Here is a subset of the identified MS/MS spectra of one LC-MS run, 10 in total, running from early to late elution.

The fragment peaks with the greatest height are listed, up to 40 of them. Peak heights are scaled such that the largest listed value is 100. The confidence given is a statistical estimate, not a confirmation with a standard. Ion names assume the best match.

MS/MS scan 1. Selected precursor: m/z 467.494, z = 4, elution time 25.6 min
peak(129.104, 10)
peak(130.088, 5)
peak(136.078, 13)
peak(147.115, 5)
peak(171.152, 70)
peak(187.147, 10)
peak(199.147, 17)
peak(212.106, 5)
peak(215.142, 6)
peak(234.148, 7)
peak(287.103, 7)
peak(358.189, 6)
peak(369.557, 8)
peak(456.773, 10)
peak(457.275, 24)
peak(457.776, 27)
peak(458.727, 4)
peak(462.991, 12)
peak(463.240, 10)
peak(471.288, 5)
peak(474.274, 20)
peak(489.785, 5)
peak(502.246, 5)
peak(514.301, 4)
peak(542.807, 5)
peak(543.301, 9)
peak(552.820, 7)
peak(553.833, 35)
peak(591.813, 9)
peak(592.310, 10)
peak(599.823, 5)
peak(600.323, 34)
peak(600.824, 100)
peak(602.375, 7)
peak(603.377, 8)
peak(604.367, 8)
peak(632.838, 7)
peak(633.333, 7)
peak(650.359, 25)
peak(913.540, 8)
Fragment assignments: 147.12 y1 +K; 234.15 y2 +S; 471.29 y8(2+); 552.82 y9(2+) +Y; 632.84 y10(2+) +C(cam); 358.19 b3 +RSN; 502.25 b5 +SG; 129.10 y1-H2O; 130.09 y1-NH3; 215.14 y4-NH3(2+); 462.99 parent-H2O(4+); 463.24 parent-NH3(4+); 136.08 immonium Y
Call: RSNSGTC(cam)YNQRPIVSK
Est. probability: 90%
Modified residues: carbamidomethylation on C7
Backbone bonds with an ion: 7 of 15
Organism: Carnobacterium divergens
Precursor neutral mass: 1865.947 Da

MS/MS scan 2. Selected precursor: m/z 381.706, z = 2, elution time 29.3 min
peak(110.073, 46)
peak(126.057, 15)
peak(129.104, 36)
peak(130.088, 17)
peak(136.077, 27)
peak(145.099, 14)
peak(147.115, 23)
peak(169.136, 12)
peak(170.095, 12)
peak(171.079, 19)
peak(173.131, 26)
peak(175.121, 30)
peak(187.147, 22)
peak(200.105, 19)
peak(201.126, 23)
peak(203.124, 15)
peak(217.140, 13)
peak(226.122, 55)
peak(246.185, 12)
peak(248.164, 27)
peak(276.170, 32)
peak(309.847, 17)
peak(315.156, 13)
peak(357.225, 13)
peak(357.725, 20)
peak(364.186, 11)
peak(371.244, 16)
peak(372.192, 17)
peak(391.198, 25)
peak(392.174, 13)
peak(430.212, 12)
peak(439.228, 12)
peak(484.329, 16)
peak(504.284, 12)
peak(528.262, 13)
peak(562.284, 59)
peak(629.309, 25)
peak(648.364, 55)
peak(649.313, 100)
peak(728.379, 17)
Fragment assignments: 175.12 y1 +R; 392.17 y3 +C(cam)G; 562.28 y5 +GL; 649.31 y6 +S; 201.13 b2 +IS; 173.13 a2
Call: ISGLC(cam)GR
Est. probability: 90%
Modified residues: carbamidomethylation on C5
Backbone bonds with an ion: 4 of 6
Precursor neutral mass: 761.397 Da
Looks chimeric with: ATIMVTHDTR, 3+, precursor 382.20. Ions: 276.17 y2; 391.20 y3; 528.26 y4; 629.31 y5; 728.38 y6

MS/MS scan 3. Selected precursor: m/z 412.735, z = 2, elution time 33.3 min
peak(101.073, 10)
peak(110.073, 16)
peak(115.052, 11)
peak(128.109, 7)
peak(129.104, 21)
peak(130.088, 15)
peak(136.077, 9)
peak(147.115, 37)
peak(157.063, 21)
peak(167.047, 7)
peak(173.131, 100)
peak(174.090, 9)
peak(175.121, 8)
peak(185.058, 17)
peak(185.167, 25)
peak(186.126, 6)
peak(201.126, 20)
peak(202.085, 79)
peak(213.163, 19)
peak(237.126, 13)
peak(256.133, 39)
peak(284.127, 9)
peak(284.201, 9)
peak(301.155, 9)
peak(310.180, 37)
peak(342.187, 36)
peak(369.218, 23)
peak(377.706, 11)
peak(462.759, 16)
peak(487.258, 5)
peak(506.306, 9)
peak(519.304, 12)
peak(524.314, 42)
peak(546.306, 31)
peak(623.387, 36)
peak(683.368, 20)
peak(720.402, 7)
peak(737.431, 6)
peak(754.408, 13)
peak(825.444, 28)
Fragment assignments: 147.12 y1 +K; 310.18 y2 +Y; 524.31 y4 +LT; 623.39 y5 +V; 737.43 y6 +N; 369.22 y6(2+); 202.09 b2 +SN; 301.16 b3 +V; 129.10 y1-H2O; 130.09 y1-NH3; 506.31 y4-H2O; 720.40 y6-NH3; 185.06 b2-NH3; 284.13 b3-NH3; 174.09 a2; 185.17 int VL-CO; 213.16 int VL; 136.08 immonium Y
Call: SNVLTYK
Est. probability: 99%
Modified residues: none
Backbone bonds with an ion: 5 of 6
Organism: Carnobacterium divergens
Precursor neutral mass: 823.455 Da
Looks chimeric with: TVLVAAHGNSLR, 3+, precursor 413.24. Ions: 175.12 y1; 201.13 b2; 546.31 y5; 683.37 y6; 754.41 y7; 825.44 y8

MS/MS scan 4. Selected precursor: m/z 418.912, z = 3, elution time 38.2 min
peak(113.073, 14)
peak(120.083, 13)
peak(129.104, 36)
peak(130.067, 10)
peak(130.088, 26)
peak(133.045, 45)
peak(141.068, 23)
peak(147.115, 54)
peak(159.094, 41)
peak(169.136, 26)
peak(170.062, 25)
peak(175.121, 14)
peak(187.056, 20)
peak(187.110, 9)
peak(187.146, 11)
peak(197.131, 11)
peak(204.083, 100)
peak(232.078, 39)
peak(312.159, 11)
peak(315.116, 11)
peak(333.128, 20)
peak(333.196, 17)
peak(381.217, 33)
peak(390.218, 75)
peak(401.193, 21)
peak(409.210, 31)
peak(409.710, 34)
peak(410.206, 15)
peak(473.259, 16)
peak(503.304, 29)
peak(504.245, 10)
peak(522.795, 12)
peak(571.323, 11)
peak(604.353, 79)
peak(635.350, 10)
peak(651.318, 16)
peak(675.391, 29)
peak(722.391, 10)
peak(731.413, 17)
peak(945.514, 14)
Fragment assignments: 175.12 y1 +R; 731.41 y6; 945.51 y8 +DV; 473.26 y8(2+); 522.80 y9(2+) +V; 571.32 y10(2+) +P; 381.22 y10(3+)
Call: IPVDVAEEVKR
Est. probability: 90%
Modified residues: none
Backbone bonds with an ion: 5 of 10
Organism: Carnobacterium divergens
Precursor neutral mass: 1253.714 Da
Looks chimeric with: C(cam)ATLGWK, 2+, precursor 418.22. Ions: 147.12 y1; 232.08 b2; 333.13 b3; 333.20 y2; 390.22 y3; 503.30 y4; 604.35 y5; 675.39 y6

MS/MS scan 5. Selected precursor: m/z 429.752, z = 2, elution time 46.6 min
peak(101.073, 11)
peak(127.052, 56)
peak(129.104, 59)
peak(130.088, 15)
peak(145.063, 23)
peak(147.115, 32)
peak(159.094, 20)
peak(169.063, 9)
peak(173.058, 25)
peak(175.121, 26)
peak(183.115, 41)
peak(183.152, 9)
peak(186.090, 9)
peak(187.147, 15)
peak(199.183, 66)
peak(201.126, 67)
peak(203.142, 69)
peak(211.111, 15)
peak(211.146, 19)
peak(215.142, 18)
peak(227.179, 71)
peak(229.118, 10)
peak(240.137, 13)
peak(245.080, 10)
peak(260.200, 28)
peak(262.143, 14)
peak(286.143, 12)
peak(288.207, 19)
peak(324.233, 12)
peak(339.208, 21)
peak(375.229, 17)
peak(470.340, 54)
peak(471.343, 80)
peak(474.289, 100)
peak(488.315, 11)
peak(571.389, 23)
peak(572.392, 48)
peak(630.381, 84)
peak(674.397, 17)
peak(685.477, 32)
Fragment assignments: 175.12 y1 +R; 288.21 y2 +L; 474.29 y3 +W; 630.38 y5 +GV; 229.12 b2 +EV; 286.14 b3 +G; 211.11 b2-H2O; 201.13 a2; 159.09 immonium W
Call: EVGVWLR
Est. probability: 95%
Modified residues: none
Backbone bonds with an ion: 5 of 6
Organism: Carnobacterium divergens
Precursor neutral mass: 857.489 Da

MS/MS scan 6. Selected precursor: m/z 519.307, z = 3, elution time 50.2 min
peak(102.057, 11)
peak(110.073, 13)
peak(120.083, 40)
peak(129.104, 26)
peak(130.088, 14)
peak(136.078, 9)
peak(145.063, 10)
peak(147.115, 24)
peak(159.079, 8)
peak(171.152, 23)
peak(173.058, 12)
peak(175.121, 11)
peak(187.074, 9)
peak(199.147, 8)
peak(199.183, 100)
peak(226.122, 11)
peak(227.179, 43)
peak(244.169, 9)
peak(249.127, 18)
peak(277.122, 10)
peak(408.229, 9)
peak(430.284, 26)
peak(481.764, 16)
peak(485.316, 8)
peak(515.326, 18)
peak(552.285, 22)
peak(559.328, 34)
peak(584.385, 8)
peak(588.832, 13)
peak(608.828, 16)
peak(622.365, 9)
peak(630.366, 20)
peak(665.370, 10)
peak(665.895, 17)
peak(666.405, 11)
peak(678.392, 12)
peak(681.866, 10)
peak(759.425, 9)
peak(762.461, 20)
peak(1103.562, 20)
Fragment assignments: 147.12 y1 +K; 622.37 y6; 759.43 y7 +H; 1103.56 y11; 552.29 y11(2+); 608.83 y12(2+) +I; 665.37 y13(2+) +I; 227.18 b2 +II; 129.10 y1-H2O; 130.09 y1-NH3; 199.18 a2; 159.08 int SA; 187.07 int AD; 110.07 immonium H; 120.08 immonium F
Call: IIIIADSAHSFGAIK
Est. probability: 90%
Modified residues: none
Backbone bonds with an ion: 6 of 14
Organism: Carnobacterium divergens
Precursor neutral mass: 1554.899 Da
Looks chimeric with: SKLGVVVVSHVPQIAEGVVR, 4+, precursor 519.07. Ions: 175.12 y1; 430.28 y4; 485.32 b5; 559.33 y5; 584.39 b6; 630.37 y6

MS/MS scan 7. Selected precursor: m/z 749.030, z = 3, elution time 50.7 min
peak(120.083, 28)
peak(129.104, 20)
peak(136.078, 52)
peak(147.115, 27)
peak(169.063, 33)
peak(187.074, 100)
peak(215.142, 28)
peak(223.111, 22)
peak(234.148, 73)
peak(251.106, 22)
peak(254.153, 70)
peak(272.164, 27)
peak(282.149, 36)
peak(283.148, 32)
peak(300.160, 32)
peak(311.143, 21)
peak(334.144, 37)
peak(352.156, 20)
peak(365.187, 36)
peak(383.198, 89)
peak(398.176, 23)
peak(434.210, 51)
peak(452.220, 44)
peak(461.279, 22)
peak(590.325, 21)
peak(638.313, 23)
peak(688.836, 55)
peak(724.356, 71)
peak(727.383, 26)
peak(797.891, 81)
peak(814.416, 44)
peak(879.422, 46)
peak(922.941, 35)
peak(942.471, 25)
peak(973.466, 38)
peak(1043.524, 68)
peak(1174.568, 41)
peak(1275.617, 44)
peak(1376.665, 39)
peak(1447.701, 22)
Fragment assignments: 147.12 y1 +K; 234.15 y2 +S; 461.28 y4 +NI; 590.33 y5 +E; 727.38 y6 +H; 814.42 y7 +S; 942.47 y8 +Q; 1043.52 y9 +T; 1174.57 y10 +M; 1275.62 y11 +T; 638.31 y11(2+); 1376.67 y12 +T; 688.84 y12(2+); 1447.70 y13 +A; 724.36 y13(2+); 797.89 y14(2+) +F; 879.42 y15(2+) +Y; 922.94 y16(2+) +S; 973.47 y17(2+) +T; 187.07 b2 +EG; 300.16 b3 +I; 129.10 y1-H2O; 169.06 b2-H2O; 282.15 b3-H2O; 383.20 b4-H2O; 272.16 a3; 215.14 int IT; 223.11 int SY-CO; 251.11 int SY; 283.15 int YF-CO; 311.14 int YF; 334.14 int TSY-H2O; 352.16 int TSY; 398.18 int SYF; 120.08 immonium F; 136.08 immonium Y
Call: EGITSYFATTMTQSHENISK
Est. probability: 99%
Modified residues: none
Backbone bonds with an ion: 17 of 19
Organism: Carnobacterium divergens
Precursor neutral mass: 2244.068 Da

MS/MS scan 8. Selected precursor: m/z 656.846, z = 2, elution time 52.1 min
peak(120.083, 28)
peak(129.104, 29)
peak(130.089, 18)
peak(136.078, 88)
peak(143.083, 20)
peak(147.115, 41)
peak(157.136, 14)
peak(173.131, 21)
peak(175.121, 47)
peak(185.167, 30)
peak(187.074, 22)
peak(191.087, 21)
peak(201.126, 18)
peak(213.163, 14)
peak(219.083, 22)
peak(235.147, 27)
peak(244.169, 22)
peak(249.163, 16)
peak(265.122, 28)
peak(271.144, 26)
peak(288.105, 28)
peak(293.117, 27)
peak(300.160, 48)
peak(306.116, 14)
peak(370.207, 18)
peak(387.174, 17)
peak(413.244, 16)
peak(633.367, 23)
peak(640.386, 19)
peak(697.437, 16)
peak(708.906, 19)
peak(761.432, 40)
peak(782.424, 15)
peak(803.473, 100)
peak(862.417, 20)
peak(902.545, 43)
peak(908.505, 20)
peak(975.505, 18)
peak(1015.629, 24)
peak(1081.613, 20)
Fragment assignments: 147.12 y1 +K; 761.43 y7; 908.51 y8 +F; 219.08 b2 +SM; 306.12 b3 +S; 129.10 y1-H2O; 130.09 y1-NH3; 697.44 y7-CH4SO; 288.11 b3-H2O; 387.17 b4-H2O; 191.09 a2; 120.08 immonium F
Call: SMSVFPIGTVM(ox)K
Est. probability: 90%
Modified residues: oxidation on M11
Backbone bonds with an ion: 5 of 11
Precursor neutral mass: 1311.677 Da

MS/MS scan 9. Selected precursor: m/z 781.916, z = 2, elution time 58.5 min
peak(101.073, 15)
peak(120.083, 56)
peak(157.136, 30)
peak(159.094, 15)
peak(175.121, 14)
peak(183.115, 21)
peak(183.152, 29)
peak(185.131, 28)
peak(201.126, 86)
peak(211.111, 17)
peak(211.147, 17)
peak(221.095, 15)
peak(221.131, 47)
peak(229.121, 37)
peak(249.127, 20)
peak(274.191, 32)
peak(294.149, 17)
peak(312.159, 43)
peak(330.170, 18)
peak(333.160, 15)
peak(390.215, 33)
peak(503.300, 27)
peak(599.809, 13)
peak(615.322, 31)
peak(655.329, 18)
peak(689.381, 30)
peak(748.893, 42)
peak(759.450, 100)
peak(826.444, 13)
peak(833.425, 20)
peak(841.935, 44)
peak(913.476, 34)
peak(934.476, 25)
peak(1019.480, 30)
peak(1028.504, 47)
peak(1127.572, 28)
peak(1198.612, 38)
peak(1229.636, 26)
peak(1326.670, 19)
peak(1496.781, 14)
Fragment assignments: 175.12 y1 +R; 274.19 y2 +V; 833.43 y7; 1229.64 y11; 615.32 y11(2+); 221.10 b2 +YG
Call: YGLPIDADVVMDVR
Est. probability: 90%
Modified residues: none
Backbone bonds with an ion: 5 of 13
Precursor neutral mass: 1561.817 Da
Looks chimeric with: EVTFGQWGLQAVDSHWITNR, 3+, precursor 782.07. Ions: 229.12 b2; 330.17 b3; 390.22 y3; 503.30 y4; 689.38 y5; 826.44 y6; 913.48 y7; 1028.50 y8; 1127.57 y9; 1198.61 y10; 1326.67 y11; 1496.78 y13

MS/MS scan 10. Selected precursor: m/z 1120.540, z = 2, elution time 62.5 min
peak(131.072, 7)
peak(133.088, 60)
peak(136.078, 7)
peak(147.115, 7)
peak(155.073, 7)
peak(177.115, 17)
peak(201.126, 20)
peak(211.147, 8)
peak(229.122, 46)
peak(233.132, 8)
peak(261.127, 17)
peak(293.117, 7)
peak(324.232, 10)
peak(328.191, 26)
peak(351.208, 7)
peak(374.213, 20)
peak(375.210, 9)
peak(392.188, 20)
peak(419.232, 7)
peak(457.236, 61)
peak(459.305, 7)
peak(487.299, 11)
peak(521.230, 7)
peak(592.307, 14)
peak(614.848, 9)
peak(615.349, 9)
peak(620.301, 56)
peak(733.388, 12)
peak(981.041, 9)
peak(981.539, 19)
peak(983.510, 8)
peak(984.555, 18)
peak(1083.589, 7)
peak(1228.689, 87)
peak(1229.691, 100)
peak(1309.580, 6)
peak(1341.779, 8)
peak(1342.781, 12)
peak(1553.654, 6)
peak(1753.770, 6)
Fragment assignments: 147.12 y1 +K; 351.21 y3 +GF; 1309.58 y11; 1553.65 y13 +ED; 1753.77 y15 +SI; 261.13 b2 +YP; 374.21 b3 +I; 487.30 b4 +I; 1083.59 b10-H2O; 233.13 a2; 459.31 a4; 136.08 immonium Y
Call: YPIISIEDGLDENDWEGFK
Est. probability: 90%
Modified residues: none
Backbone bonds with an ion: 7 of 18
Organism: Carnobacterium divergens
Precursor neutral mass: 2239.065 Da

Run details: Sample conditions: material: bacterial cells; medium: meat simulation medium; time: exponential growth phase. Digestion was done with trypsin. Which instrument and fragmentation? Q Exactive HF-X and HCD.